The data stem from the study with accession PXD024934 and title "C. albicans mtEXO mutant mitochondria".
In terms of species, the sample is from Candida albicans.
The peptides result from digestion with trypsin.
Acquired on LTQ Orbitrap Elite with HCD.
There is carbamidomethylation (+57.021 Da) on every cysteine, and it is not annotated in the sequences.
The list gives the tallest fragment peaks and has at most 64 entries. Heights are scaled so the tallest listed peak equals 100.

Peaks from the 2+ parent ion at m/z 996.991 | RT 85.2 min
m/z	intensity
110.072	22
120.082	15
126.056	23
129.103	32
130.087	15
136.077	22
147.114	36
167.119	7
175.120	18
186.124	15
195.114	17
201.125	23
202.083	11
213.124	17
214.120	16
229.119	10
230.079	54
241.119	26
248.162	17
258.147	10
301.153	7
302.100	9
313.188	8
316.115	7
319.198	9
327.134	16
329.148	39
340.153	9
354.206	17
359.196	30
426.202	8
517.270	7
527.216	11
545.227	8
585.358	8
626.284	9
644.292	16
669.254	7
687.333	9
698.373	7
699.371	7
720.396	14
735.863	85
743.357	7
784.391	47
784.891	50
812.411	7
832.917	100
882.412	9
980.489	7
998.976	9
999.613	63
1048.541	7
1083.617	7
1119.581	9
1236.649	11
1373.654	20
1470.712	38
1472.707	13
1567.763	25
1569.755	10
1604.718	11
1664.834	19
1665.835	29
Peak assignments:
immonium F	120.082
y1-18	129.103
y1-17	130.087
immonium Y	136.077
y1	147.114
internal PP-28	167.119
internal PP	195.114
a2	202.083
b2	230.079
y2	248.162
a3	301.153
y3	319.198
b3	329.148
b4	426.202
y13(2+)	687.333
y14(2+)	735.863
y15(2+)	784.391
y15(2+) M+1	784.891
y16(2+)	832.917
y13	1373.654
y14	1470.712
y15	1567.763
y16	1664.834
y16 M+1	1665.835
First choice: NDVPPPPGYSESVFSTATK, good, 90%
Chemical formula: C89H133N21O31
Explained intensity: 57%
Backbone bonds with an ion: 8 of 18
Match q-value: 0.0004
Organism: Candida albicans
Precursor neutral mass: 1991.967 Da
Order not fixed by the main ion series: N1-D2, P7-T16